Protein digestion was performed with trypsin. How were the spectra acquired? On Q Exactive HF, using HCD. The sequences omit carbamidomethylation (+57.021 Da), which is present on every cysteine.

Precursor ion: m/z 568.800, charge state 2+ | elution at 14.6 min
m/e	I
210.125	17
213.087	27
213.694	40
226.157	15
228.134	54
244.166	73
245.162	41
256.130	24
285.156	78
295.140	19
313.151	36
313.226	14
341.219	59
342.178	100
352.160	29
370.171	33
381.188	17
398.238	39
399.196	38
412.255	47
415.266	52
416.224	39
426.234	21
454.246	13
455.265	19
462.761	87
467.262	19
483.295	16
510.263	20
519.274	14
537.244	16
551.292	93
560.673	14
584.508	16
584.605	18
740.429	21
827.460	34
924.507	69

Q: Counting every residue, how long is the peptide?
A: Peptide length = 11 residues.

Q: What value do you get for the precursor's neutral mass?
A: 1135.585 Da, where the mass equals 2 times (m/z − 1.00728).

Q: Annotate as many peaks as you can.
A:
ion	m/z
y2	244.166
y4	412.255
y5	483.295
y7	740.429
y8	827.460
y9	924.507
y9(2+)	462.761
b2	213.087
y2-H2O	226.157
y9-NH3(2+)	454.246
internal-SAP	256.130
internal-K(+42.01)SAP	426.234

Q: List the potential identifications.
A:
  PDPSK(+42.01)SAPAPK (0.99)

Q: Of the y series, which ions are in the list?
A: y2, y4, y5, y7, y8 and y9.